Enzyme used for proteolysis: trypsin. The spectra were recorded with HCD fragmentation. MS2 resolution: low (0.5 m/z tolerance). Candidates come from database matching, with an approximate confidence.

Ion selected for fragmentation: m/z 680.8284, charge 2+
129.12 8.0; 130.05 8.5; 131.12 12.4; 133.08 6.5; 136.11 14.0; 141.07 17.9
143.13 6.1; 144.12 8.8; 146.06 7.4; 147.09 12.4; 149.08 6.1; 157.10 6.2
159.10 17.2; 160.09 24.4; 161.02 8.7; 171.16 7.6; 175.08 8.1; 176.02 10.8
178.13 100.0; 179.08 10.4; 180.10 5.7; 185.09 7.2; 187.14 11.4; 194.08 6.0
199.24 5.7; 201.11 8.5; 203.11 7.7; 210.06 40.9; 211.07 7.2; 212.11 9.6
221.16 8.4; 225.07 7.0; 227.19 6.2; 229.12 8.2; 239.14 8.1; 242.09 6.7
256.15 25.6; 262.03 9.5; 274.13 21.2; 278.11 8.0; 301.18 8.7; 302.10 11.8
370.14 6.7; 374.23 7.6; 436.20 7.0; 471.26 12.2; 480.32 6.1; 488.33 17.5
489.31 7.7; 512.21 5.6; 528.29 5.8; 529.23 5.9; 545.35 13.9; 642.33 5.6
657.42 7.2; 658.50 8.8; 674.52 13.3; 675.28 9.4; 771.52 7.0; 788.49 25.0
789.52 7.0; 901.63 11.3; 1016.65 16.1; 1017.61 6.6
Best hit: ASDADLNWNNLK
Est. probability: 99%
Close rivals: none
Modified residues: none
Calculated mass: 1359.6419 Da
Measured neutral mass: 1359.642 Da
Stretches of unproven order: A1-D3, N10-L11
Assignments:
y1-18	129.12
y1-17	130.05
a2	131.12
b2-18	141.07
y1	147.09
b3-18	256.15
b3	274.13
y3	374.23
y4-17	471.26
y4	488.33
y4 iso1	489.31
a6	545.35
y5-17	657.42
y5	674.52
y6-17	771.52
y6	788.49
y6 iso1	789.52
y7	901.63
y8	1016.65
y8 iso1	1017.61